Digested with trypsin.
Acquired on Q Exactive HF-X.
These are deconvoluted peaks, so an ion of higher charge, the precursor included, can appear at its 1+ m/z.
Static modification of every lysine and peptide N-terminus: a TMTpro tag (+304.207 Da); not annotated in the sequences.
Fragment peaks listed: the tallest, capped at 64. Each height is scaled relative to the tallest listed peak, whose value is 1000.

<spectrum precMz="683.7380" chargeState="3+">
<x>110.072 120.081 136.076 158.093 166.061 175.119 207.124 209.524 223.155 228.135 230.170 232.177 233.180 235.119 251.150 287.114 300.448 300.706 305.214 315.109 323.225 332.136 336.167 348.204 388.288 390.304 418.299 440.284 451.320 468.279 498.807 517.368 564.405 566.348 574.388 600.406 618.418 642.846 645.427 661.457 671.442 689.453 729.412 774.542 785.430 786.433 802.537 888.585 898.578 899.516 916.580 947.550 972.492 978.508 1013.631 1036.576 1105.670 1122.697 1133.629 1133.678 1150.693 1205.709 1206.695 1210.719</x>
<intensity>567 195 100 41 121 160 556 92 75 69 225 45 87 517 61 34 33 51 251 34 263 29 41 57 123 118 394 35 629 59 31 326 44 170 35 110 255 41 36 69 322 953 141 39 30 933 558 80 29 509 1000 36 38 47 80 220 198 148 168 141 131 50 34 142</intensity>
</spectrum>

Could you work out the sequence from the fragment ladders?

For the precursor at m/z 683.7380 in charge state 3+, the neutral mass is 2048.192 Da.

In the y series, reading runs from the C-terminus and begins at water plus a proton (19.018):
y1 451.320: +432.302 = K(+304.21)
y2 566.348: +115.028 = D
y3 729.412: +163.064 = Y
y4 786.433: +57.021 = G
y5 899.516: +113.083 = L/I
y6 1036.576: +137.060 = H
y7 1133.629: +97.053 = P
Mass difference, last y ion to MH+: 915.57 = a stretch of undetermined residues

b ions, from the N-terminus, starting at a proton (1.007):
b1 418.299: +417.292 = L/I with the terminal +304.21
b2 517.368: +99.069 = V
b3 618.418: +101.050 = T
b4 689.453: +71.035 = A
b5 802.537: +113.084 = L/I
b6 916.580: +114.043 = N
b7 1013.631: +97.051 = P
b8 1150.693: +137.062 = H

It matches LVTALNPHIGYDK, which is 2048.192 Da by calculation. The masses do not tell L from I, so that choice is not read from the ladders.

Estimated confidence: 99%
Ions assigned: 916.580 is b6 | 689.453 is b4 | 786.433 is y4 | 451.320 is y1 | 110.072 is Imm-H | 802.537 is b5 | 207.124 is int(PH-CO) | 235.119 is int(PH) | 899.516 is y5 | 418.299 is b1 | 517.368 is b2 | 671.442 is b4-H2O | 618.418 is b3 | 305.214 is cleaved tag | 1036.576 is y6 | 566.348 is y2 | 1133.629 is y7 | 1122.697 is a8 | 729.412 is y3 | 1150.693 is b8 | 390.304 is a1 | 600.406 is b3-H2O | 136.076 is Imm-Y | 888.585 is a6 | 1013.631 is b7 | 223.155 is int(HI-CO) | 228.135 is int(LN) | 661.457 is a4 | 251.150 is int(HI) | 348.204 is int(PHI) | 774.542 is a5 | 898.578 is b6-H2O